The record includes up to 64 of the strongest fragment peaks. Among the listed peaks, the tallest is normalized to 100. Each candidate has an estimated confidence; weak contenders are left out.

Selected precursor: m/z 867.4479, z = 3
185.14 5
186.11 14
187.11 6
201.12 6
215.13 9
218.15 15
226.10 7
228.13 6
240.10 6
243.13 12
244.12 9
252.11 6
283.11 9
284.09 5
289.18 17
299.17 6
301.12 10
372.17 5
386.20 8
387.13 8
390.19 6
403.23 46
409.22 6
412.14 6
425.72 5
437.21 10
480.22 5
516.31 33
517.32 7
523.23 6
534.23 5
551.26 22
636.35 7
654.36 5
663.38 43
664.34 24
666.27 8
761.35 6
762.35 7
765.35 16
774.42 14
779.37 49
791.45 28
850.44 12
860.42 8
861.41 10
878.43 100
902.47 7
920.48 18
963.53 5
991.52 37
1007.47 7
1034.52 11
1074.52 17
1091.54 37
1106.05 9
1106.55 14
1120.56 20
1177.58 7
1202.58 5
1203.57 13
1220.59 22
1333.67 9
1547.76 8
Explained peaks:
| m/z | ion |
|---|---|
| 1120.56 | y11+ |
| 850.44 | b8+ |
| 425.72 | b8++ |
| 963.53 | b9+ +I |
| 1106.05 | b21++ |
| 187.11 | y3-NH3++ |
| 1106.55 | b21++ M+1 |
Candidates, best first: {"AQ(+0.98)YKSLTGIEYKPVSATGAEDKDK": 0.20, "HGFITFRC(+57.02)SEHAALSVRNGATLR": 0.15}
More than one peptide fits the precursor and some of the fragments.

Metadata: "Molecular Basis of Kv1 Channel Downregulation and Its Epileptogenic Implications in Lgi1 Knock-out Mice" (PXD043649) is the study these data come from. Organism(s): Mus musculus. Sample conditions: extract: anti-Kv1.2 immunoprecipitate (CHAPS-solubilised). The peptides come from proteins digested with trypsin. What were the spectra measured on? Q Exactive.